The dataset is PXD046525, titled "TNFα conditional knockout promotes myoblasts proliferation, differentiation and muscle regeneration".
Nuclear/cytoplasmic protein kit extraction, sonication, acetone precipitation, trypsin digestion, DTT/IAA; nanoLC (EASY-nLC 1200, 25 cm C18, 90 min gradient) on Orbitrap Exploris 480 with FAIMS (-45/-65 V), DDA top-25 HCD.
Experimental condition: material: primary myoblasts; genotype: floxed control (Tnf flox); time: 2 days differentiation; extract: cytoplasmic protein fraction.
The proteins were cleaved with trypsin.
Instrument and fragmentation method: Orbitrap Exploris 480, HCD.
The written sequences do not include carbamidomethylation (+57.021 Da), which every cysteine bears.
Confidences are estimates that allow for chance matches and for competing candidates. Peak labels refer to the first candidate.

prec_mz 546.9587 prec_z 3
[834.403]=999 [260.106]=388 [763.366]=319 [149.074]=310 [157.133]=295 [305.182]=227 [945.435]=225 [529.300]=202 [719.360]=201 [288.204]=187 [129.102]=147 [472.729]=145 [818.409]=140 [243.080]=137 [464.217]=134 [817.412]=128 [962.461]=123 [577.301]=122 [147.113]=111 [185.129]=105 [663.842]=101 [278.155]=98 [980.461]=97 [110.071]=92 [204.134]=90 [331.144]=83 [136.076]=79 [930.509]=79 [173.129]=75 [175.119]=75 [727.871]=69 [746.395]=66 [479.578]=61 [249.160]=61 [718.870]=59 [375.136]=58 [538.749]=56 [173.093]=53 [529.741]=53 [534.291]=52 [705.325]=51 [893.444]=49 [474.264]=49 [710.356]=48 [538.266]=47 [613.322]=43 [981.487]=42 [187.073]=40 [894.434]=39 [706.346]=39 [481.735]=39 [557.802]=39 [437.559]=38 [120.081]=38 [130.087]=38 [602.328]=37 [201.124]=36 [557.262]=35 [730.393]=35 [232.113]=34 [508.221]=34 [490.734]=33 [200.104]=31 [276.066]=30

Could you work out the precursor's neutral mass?
Computed: 1637.854 Da. Method: (m/z − 1.00728) × 3.

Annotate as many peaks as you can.
175.119 (y1), 288.204 (y2), 474.264 (y4), 602.328 (y5), 730.393 (y6), 817.412 (y7), 930.509 (y8), 534.291 (y9(2+)), 613.322 (y11(2+)), 663.842 (y12(2+)), 727.871 (y13(2+)), 185.129 (b2), 718.870 (y13-H2O(2+)), 719.360 (y13-NH3(2+)), 157.133 (a2), 110.071 (imm H)

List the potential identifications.
#1 ALQTASHLSQQADLR, 0.99

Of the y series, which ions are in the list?
y1, y2, y4, y5, y6, y7, y8, y9, y11, y12 and y13.

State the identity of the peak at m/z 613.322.
m/z 613.322 is labelled y11(2+), which refers to the last 11 residues (ASHLSQQADLR), charge 2+.

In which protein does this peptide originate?
Dolichyl-diphosphooligosaccharide--protein glycosyltransferase subunit 2 (Rpn2, Q9DBG6), residues 164 to 178.